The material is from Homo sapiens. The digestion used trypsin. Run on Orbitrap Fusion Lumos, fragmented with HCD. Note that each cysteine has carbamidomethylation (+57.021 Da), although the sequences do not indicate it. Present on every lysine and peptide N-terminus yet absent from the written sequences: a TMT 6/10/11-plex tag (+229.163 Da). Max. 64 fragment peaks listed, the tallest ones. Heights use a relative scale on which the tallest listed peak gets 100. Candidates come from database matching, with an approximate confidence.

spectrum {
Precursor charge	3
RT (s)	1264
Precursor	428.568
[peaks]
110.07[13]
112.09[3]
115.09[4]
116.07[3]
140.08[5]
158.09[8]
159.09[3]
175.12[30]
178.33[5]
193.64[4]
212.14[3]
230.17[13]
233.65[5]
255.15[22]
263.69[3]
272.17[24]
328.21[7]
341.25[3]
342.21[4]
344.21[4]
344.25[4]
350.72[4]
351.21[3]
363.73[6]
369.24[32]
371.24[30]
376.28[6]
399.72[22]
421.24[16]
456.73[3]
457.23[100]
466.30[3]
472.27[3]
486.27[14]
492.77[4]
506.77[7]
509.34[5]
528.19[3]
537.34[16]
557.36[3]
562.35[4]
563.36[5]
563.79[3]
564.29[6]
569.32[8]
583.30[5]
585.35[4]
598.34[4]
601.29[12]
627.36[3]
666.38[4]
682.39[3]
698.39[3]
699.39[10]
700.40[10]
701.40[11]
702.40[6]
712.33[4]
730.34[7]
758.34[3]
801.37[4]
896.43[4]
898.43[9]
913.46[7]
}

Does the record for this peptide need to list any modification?
Modifications to report: none.

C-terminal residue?
Arginine [R].

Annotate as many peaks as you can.
imm(R-NH3): 112.09
y1-NH3: 158.09
y1: 175.12
b1²⁺: 193.64
tag ion: 230.17
b2-NH3²⁺: 233.65
y2-NH3: 255.15
y2: 272.17
b4²⁺: 342.21
y3: 371.24
b5²⁺: 399.72
b6²⁺: 457.23
b2-NH3: 466.30
y4: 486.27
b7²⁺: 506.77
internal PAEDD: 528.19
b3-NH3: 537.34
y5: 601.29
b4-NH3: 666.38
y6-H2O: 712.33
y6: 730.34
y7: 801.37
b6-NH3: 896.43
y8: 898.43
b6: 913.46

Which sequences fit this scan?
- RPAEDDVPR (0.99)

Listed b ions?
b1, b4, b5, b6 and b7.